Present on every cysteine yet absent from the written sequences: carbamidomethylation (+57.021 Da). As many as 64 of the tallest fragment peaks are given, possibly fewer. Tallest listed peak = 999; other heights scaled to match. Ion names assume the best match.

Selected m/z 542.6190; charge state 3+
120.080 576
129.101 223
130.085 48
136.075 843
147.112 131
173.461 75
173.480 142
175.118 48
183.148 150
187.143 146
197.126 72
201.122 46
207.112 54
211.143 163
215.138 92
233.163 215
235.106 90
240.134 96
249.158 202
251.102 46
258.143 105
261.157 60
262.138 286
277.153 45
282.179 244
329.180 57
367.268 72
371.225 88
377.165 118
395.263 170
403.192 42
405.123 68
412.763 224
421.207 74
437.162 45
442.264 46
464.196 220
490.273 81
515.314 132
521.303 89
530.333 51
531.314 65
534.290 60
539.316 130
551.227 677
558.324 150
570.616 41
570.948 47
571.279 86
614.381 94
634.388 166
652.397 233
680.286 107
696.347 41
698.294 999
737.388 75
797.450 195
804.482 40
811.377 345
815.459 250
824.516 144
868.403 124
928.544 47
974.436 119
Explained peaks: 147.11 y1; 262.14 y2; 377.17 y3; 464.20 y4; 551.23 y5; 698.29 y6; 811.38 y7; 974.44 y8; 258.14 b2; 539.32 b5; 652.40 b6; 815.46 b7; 928.54 b8; 129.10 y1-H2O; 130.09 y1-NH3; 680.29 y6-H2O; 240.13 b2-H2O; 521.30 b5-H2O; 261.16 b5-H2O++; 634.39 b6-H2O; 797.45 b7-H2O; 183.15 internal PL-CO; 207.11 internal FS-CO; 211.14 internal PL; 235.11 internal FS; 249.16 internal LY-CO; 277.15 internal LY; 282.18 internal PLA; 395.26 internal PLAL; 405.12 internal SSDD; 437.16 internal FSSD; 558.32 internal PLALY; 120.08 immonium F; 136.08 immonium Y
Possible sequences:
  EKPLALYIFSSDDK [99%]
Modified residues: none | Elemental formula: C75H116N16O24 | Calculated monoisotopic mass: 1624.8348 Da | Precursor error: +0.2 ppm | Intensity explained: 74% | Bonds covered: 10 of 13 | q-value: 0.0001 | Precursor neutral mass: 1624.835 Da | Residues whose order the peaks leave open: E1-K2, P3-A5

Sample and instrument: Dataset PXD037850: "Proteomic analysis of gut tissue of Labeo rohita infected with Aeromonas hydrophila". The sample was taken from Labeo rohita. Sample conditions: material: intestine tissue; treatment: vehicle (PBS injection); time: 48 hours post infection. Proteolytic enzyme: trypsin. The fragmentation method was HCD, and the measurements were made on Orbitrap Fusion.